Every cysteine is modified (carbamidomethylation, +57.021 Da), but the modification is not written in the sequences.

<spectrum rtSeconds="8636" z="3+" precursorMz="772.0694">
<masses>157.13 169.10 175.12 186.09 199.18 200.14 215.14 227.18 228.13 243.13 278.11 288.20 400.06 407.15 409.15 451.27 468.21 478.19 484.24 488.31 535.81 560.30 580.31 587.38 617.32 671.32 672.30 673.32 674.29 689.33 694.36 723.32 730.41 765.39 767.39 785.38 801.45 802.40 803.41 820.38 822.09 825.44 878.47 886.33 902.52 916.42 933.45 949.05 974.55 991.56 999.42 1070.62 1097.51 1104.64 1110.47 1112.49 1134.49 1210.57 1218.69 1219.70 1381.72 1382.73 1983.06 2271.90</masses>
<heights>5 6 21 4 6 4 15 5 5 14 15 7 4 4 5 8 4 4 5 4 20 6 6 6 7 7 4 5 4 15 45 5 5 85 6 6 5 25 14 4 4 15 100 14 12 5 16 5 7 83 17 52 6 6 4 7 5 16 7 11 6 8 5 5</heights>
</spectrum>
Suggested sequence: IEGGAFNIMYNILLANEYIR
ID confidence: very high, 99%
Mods: none
Theoretical neutral mass: 2313.1827 Da
Matched intensity: 65%
Cleavages seen: 14 of 19
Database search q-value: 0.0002
Protein match: Lipoprotein (Bd0193, Q6MR99)
Position in protein: 193-212
Organism: Bdellovibrio bacteriovorus
Neutral mass: 2313.186 Da
Residues the ladder does not order: I1-E2, G3-N7
Peak annotations:
- 175.12: y1
- 288.20: y2
- 451.27: y3
- 580.31: y4
- 694.36: y5
- 765.39: y6
- 878.47: y7
- 991.56: y8
- 1104.64: y9
- 1218.69: y10
- 243.13: b2
- 689.33: b7
- 802.40: b8
- 933.45: b9
- 1210.57: b11
- 671.32: b7-18
- 672.30: b7-17
- 785.38: b8-17
- 916.42: b9-17
- 215.14: a2
- 186.09: int AN
- 199.18: int IL-28
- 200.14: int NI-28
- 227.18: int IL
- 228.13: int NI
- 278.11: int YN
- 409.15: int MYN
- 478.19: int ANEY
- 1219.70: y10 iso1

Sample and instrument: Sample conditions: organism: Bdellovibrio bacteriovorus; material: cells; extract: whole cell extract; method: Q Exactive, HCD, 120 min gradient. Protein cleavage by trypsin. The spectra were recorded with HCD fragmentation.